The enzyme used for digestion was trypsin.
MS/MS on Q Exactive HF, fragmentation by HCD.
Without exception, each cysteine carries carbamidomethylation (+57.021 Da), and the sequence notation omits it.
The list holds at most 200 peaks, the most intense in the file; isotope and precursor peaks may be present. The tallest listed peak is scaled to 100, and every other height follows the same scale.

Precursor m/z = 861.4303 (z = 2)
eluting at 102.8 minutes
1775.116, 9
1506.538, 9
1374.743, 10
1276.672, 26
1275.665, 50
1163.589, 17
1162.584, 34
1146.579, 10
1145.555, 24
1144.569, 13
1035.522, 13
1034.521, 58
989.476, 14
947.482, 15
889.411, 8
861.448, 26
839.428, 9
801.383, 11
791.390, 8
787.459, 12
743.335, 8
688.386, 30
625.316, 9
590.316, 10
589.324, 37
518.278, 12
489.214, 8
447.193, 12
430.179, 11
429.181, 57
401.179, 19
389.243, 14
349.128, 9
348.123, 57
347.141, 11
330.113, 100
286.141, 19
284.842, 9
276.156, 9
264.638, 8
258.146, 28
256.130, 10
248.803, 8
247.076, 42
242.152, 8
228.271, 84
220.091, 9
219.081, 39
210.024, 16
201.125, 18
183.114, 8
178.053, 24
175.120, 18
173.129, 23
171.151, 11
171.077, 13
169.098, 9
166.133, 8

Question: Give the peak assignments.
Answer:
276.156  y2
389.243  y3
518.278  y4
589.324  y5
688.386  y6
787.459  y7
947.482  y8
1034.521  y9
1162.584  y10
1275.665  y11
1374.743  y12
247.076  b2
348.123  b3
447.193  b4
258.146  y2-H2O
1144.569  y10-H2O
1145.555  y10-NH3
330.113  b3-H2O
429.181  b4-H2O
219.081  a2
173.129  internal TV-CO
183.114  internal TV-H2O
201.125  internal TV
242.152  internal LQ
347.141  internal SCV
489.214  internal LQSC
349.128  b3+i
1035.522  y9+i
1163.589  y10+i
1276.672  y11+i

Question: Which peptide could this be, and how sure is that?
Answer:
1) DMTVLQSCVVAELEK: high

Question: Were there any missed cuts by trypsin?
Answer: Zero missed sites.

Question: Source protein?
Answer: Interferon-related developmental regulator 1-like (LOC112454929, A0A6J1PRB4, Temnothorax curvispinosus), residues 232 to 246; the same sequence is also encoded elsewhere (other genes: 1).

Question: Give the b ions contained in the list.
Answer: b2, b3 and b4.